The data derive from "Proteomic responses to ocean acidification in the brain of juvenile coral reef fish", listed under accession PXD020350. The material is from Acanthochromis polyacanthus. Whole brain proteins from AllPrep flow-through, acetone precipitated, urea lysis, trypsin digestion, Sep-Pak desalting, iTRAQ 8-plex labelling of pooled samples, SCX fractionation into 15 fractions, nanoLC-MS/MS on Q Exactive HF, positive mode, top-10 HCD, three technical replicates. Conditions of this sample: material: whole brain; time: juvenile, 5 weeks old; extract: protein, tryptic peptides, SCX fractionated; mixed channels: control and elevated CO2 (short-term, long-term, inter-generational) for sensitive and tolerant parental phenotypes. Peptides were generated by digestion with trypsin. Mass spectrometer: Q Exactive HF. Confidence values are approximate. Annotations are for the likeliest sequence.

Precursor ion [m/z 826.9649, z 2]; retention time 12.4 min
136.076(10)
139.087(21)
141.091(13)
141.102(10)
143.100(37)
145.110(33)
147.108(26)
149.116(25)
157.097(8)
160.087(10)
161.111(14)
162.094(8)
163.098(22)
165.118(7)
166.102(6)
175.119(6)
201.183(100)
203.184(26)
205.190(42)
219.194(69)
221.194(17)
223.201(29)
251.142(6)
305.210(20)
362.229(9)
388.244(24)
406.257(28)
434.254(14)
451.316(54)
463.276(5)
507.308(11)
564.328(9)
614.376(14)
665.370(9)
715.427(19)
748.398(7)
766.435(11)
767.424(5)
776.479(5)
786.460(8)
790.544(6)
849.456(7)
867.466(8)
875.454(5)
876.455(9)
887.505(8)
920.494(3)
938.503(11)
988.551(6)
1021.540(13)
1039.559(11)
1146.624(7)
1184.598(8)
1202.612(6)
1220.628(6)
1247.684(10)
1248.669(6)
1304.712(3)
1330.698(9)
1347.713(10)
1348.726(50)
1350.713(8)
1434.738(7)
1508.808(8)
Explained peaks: y1 (451.316), y2 (614.376), y3 (715.427), y4 (786.460), y5 (887.505), y6 (988.551), y8 (1146.624), y9 (1247.684), b1 (406.257), b2 (507.308), b3 (564.328), b4 (665.370), b6 (867.466), b7 (938.503), b8 (1039.559), b9 (1202.612), b5-H2O (748.398), b6-H2O (849.456), b7-H2O (920.494), b8-H2O (1021.540), b9-H2O (1184.598), imm(Y) (136.076), tag ion (305.210)
Shortlist:
1) [+304.2054]-TTGTTTATYK[+304.2054], probability 0.99
Chemical formula: C58[13C]14H121N17[15N]2O24 | Error: -5.4 ppm | Species: Acanthochromis polyacanthus | Measured neutral mass: 1651.915 Da